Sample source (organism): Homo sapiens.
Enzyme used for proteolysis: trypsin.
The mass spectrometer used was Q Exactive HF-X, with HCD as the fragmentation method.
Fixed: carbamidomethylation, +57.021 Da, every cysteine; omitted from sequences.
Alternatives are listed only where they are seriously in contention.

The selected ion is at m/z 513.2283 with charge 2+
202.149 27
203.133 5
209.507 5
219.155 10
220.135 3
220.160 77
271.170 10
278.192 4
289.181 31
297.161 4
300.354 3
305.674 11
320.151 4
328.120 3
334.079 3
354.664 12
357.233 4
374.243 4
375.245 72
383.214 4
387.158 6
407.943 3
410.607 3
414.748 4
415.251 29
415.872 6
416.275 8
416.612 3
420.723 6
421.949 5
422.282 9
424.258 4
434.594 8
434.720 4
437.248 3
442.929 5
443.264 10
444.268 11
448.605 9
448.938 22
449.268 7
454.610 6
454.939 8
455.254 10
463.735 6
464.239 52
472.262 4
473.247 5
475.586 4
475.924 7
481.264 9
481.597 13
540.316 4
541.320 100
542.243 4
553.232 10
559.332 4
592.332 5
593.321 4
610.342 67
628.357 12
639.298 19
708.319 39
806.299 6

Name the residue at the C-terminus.
R, that is, arginine.

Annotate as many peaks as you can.
ion	m/z
y5-H3PO4	541.320
b2	220.160
y3	375.245
parent-H3PO4²⁺	464.239
y6-H3PO4	708.319
b3-H3PO4	289.181
b2-H2O	202.149
y5	639.298
y6-H3PO4²⁺	354.664
y4-H3PO4	444.268
b5-H3PO4	553.232
y6	806.299
b3	387.158
y7-H3PO4²⁺	420.723
b2-NH3	203.133
y3-H2O	357.233
y5²⁺	320.151
y2	278.192
y4	542.243

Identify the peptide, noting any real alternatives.
  SK[Label:2H(4)]S[Phospho]PS[Phospho]PPR[Label:13C(6)], probability 99%

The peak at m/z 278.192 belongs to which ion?
The peak at m/z 278.192 is the ion y2, which here means the last 2 residues (PR), charge 1+.

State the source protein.
Apoptotic chromatin condensation inducer in the nucleus (ACIN1, Q9UKV3), residues 384 to 391.